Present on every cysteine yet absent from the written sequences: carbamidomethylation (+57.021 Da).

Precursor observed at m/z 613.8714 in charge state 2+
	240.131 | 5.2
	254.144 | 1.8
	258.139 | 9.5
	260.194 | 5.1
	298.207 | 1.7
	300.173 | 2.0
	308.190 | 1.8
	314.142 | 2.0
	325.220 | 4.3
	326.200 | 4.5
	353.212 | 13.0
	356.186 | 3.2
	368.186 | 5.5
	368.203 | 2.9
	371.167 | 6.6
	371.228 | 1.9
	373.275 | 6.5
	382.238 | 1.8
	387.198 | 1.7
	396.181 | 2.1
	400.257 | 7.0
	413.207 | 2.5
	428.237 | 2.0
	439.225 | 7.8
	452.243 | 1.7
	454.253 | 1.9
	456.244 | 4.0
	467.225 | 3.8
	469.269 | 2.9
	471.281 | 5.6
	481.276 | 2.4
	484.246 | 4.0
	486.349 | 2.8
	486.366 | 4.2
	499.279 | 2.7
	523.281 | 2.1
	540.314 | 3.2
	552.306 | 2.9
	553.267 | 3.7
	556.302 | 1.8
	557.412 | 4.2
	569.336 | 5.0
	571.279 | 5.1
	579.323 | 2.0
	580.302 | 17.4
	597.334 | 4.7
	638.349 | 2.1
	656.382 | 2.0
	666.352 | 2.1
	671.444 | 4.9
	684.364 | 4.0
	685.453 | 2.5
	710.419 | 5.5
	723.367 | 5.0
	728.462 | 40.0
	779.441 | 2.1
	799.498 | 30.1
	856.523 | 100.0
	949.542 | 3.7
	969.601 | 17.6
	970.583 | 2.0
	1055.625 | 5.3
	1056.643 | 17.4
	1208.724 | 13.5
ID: GISLGAGNAILIK (99%)
Mods: none; Formula: C55H99N15O16; Matched intensity: 61%; Bond coverage: 10 of 12; Neutral mass: 1225.728 Da
Peak assignments: 240.131 b3-18, 260.194 y2, 314.142 internal AGNA, 353.212 b4-18, 371.228 b4, 373.275 y3, 400.257 y8^2, 481.276 b6-18, 486.366 y4, 499.279 b6, 556.302 b7, 557.412 y5, 671.444 y6, 723.367 b9-18, 728.462 y7, 799.498 y8, 856.523 y9, 949.542 b11-18, 969.601 y10, 1056.643 y11

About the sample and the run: Digestion was done with trypsin.